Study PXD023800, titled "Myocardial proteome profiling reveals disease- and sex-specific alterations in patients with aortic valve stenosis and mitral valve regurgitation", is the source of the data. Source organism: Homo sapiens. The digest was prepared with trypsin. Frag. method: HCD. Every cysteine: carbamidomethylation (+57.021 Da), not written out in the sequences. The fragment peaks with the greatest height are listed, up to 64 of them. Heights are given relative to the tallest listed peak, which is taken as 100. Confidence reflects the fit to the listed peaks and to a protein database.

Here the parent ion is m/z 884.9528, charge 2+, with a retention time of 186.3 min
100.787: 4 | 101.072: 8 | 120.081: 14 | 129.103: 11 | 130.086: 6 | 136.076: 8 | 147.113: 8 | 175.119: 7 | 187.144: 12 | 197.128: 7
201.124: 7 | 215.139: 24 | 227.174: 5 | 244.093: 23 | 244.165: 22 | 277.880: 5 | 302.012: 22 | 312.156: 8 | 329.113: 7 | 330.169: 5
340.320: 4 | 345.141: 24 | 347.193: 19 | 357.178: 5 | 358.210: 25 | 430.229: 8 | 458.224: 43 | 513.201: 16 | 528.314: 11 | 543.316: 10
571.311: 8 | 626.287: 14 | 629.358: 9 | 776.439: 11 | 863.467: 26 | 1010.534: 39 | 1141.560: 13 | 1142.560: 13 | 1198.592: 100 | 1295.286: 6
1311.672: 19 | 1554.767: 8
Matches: {"ITDQIGMFSFTGLNPK": "almost certain, 99%"}
PTMs: none | Molecular formula: C80H125N19O24S | Monoisotopic mass: 1767.8866 Da | Precursor error: +2.5 ppm | Intensity explained: 81% | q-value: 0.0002 | Protein match: Aspartate aminotransferase, cytoplasmic (GOT1, P17174) | Taxon: Homo sapiens | Termini: one end was not made by the enzyme | Residues whose order the peaks leave open: I1-T2, G12-L13
What each peak is:
100.787: 4 "?" | 101.072: 8 "imm. Q" | 120.081: 14 "imm. F" | 129.103: 11 "y1-H2O" | 130.086: 6 "y1-NH3" | 136.076: 8 "?" | 147.113: 8 "y1" | 175.119: 7 "?" | 187.144: 12 "a2" | 197.128: 7 "b2-H2O"
201.124: 7 "?" | 215.139: 24 "b2" | 227.174: 5 "?" | 244.093: 23 "internal DQ" | 244.165: 22 "y2" | 277.880: 5 "?" | 302.012: 22 "?" | 312.156: 8 "b3-H2O" | 329.113: 7 "?" | 330.169: 5 "b3"
340.320: 4 "?" | 345.141: 24 "internal TDQ" | 347.193: 19 "?" | 357.178: 5 "internal DQI" | 358.210: 25 "y3" | 430.229: 8 "a4" | 458.224: 43 "b4" | 513.201: 16 "?" | 528.314: 11 "y5" | 543.316: 10 "a5"
571.311: 8 "b5" | 626.287: 14 "?" | 629.358: 9 "y6" | 776.439: 11 "y7" | 863.467: 26 "y8" | 1010.534: 39 "y9" | 1141.560: 13 "y10" | 1142.560: 13 "y10 M+1" | 1198.592: 100 "y11" | 1295.286: 6 "?"
1311.672: 19 "y12" | 1554.767: 8 "y14"